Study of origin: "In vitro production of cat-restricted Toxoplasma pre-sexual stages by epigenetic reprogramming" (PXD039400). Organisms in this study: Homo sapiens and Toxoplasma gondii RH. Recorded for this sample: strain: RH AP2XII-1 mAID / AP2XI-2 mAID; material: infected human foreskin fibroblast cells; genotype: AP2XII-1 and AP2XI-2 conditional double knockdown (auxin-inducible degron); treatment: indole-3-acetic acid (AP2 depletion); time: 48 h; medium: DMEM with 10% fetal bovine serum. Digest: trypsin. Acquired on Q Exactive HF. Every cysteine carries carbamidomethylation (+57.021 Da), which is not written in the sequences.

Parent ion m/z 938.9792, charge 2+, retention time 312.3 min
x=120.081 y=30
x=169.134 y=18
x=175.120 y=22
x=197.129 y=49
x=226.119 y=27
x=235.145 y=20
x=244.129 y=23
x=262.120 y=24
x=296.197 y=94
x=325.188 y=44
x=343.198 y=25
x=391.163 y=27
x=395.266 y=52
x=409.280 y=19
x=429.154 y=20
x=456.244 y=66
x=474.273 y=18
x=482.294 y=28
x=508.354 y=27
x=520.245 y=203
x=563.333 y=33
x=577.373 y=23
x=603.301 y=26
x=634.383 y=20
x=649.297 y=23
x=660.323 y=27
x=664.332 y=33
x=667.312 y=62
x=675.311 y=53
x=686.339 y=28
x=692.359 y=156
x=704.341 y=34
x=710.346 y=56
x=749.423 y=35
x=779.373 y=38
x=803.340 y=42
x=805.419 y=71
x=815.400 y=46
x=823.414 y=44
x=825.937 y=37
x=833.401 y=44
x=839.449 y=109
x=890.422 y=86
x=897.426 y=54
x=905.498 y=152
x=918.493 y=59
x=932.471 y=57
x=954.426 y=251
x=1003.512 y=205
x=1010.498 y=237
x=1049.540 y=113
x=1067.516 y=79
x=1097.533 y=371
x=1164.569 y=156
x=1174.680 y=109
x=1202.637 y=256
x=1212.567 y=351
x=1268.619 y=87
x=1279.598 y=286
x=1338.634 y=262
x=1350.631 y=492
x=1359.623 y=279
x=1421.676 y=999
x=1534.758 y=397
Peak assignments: 175.120 y1; 226.119 b3-H2O; 244.129 b3; 325.188 b4-H2O; 343.198 b4; 474.273 y4; 667.312 y11-NH3 2+; 675.311 y5-NH3; 805.419 y6; 918.493 y7; 1049.540 y8; 1164.569 y9; 1279.598 y10; 1350.631 y11; 1421.676 y12; 1534.758 y13
Putative peptide: AATVIAADDMLLW[Dioxidation]ALDR, good, 90%
Modifications: dioxidation on W13 | Chemical formula: C82H133N21O27S | Mass error: +2.0 ppm | Share of listed intensity explained: 39% | Cleavages seen: 11 of 16 | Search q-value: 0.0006 | Source protein: cAMP-dependent protein kinase regulatory subunit (BN1205_089740, A0A0F7UTU3) | Protein positions: 214-230 | Residues the ladder does not order: A1-T3, L12-W13, A14-D16